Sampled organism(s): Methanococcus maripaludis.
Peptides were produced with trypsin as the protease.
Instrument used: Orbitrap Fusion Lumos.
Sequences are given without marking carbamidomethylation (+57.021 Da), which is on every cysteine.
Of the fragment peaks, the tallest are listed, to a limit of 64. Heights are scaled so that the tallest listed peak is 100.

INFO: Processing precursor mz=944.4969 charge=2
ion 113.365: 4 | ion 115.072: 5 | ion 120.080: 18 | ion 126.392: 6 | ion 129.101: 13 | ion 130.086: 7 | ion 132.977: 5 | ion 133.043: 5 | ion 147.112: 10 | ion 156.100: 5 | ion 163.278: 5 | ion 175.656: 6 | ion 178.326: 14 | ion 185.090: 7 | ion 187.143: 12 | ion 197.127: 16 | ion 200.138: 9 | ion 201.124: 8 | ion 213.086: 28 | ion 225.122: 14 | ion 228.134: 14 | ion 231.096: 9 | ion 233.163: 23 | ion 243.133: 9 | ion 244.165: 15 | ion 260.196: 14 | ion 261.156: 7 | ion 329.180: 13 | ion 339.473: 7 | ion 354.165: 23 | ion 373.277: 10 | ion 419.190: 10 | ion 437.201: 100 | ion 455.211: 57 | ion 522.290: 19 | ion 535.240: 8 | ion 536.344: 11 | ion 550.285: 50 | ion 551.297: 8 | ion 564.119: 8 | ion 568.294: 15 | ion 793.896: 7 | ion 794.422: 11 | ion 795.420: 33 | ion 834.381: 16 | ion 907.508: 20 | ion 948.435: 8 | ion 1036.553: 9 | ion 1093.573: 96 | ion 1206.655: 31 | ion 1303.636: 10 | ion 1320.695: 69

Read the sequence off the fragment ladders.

Charge 2+ and m/z 944.4969 put the neutral mass of the precursor at 1886.979 Da.

Start at 19.018 (water plus a proton) and follow the y series from the C-terminus:
y1 147.112: +128.094 = K
y2 260.196: +113.084 = L/I
y3 373.277: +113.081 = L/I
y4 536.344: +163.067 = Y
y6 794.422: +258.078 = a mass that would fit E + E
y7 907.508: +113.086 = L/I
y8 1036.553: +129.045 = E
y9 1093.573: +57.020 = G
y10 1206.655: +113.082 = L/I
y11 1320.695: +114.040 = N
Delta (MH+ - last y): 567.29 = unidentified residues

Reading from the N-terminal end, the b series starts at a proton (1.007):
b ion 225.122: +224.115 = unidentified residues
b ion 354.165: +129.043 = E
b ion 455.211: +101.046 = T
b ion 568.294: +113.083 = L/I
b ion 795.420: +227.126 = possibly A + R, or L/I + N, or Q + V (order not shown)

Combined: {224.115}ETLNLGEL{258.078}YLLK. These steps give only the mass of each gap. Any L could be I.

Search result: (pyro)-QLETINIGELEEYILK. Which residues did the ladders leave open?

(pyro)-QL weighs 224.116, for the gap of 224.115.
EE weighs 258.085, for the gap of 258.078.
The peptide's calculated mass is 1886.988 Da.

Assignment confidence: firm, 99%
Annotated peaks:
147.112	y1
260.196	y2
373.277	y3
536.344	y4
794.422	y6
907.508	y7
1036.553	y8
1093.573	y9
1206.655	y10
1320.695	y11
225.122	b2
354.165	b3
455.211	b4
568.294	b5
795.420	b7
129.101	y1-H2O
130.086	y1-NH3
437.201	b4-H2O
550.285	b5-H2O
197.127	a2
200.138	internal IN-CO
213.086	internal ET-H2O
228.134	internal IN
231.096	internal ET
243.133	internal LE
329.180	internal TIN
535.240	internal LEEY